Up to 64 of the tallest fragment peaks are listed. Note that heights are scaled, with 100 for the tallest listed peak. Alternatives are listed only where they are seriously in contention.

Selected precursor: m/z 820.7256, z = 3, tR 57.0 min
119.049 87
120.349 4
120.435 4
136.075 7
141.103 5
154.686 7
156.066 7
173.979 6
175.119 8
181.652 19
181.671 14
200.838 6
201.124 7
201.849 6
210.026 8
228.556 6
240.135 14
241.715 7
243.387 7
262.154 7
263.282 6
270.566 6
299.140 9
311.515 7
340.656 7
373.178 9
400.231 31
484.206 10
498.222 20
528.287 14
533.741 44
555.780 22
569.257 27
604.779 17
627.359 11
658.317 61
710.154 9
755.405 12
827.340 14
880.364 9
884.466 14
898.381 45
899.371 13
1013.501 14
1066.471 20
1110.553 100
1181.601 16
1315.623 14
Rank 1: TPEPDSAEAPAAAAAPEEQVQPQR
Probability correct: 98%
Competing matches: -
Mods: none; Molecular formula: C103H162N30O40; Mass error: -0.6 ppm; Share of listed intensity explained: 43%; Bond coverage: 12 of 23; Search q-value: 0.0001; Neutral mass: 2459.155 Da; Order taken from the database: T1-E8, P10-A11, P22-Q23
Fragment annotation: 175.119: y1, 240.135: internal-APA, 400.231: y3, 484.206: internal-PEEQ, 528.287: y4, 555.780: y9(2+), 627.359: y5, 755.405: y6, 827.340: b8, 880.364: b9-H2O, 884.466: y7, 898.381: b9, 1013.501: y8, 1066.471: b11, 1110.553: y9, 1181.601: y10

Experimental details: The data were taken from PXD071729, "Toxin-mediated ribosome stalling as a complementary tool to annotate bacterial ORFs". The sample was taken from Mycobacterium tuberculosis H37Rv. The proteins were cleaved with trypsin. Acquisition was done on Orbitrap Eclipse.